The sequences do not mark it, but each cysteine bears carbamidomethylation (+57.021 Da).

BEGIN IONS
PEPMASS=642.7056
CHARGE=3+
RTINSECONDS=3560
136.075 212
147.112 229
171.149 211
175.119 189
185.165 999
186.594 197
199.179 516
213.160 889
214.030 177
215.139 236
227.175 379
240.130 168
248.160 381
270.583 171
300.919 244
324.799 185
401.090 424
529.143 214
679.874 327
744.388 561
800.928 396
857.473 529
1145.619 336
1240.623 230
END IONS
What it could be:
* VLLLENVNQTGRDILTK	90%
Modified residues: none | Precursor mass error: +0.2 ppm | Bond coverage: 7 of 16 | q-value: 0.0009 | Source protein: Phosphoglycerate dehydrogenase (ASPBRDRAFT_184765, A0A1L9UB71) | Location: 67-83 | Protein's organism: Aspergillus brasiliensis | Order not shown by the fragments: V1-L2, N6-V7, N8-L15
Annotated peaks: 147.112 -> y1, 185.165 -> a2, 199.179 -> int LL-CO, 213.160 -> b2, 215.139 -> int LT, 227.175 -> int LL, 248.160 -> y2, 679.874 -> y12²⁺, 744.388 -> y13²⁺, 800.928 -> y14²⁺, 857.473 -> y15²⁺, 1145.619 -> y10

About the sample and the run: The biological source of the sample is Aspergillus brasiliensis CBS 101740. Experimental condition: strain: CBS 101740; material: conidia; treatment: untreated control; dose: 0 J/cm2. The digesting enzyme was trypsin. The instrument used was Q Exactive HF.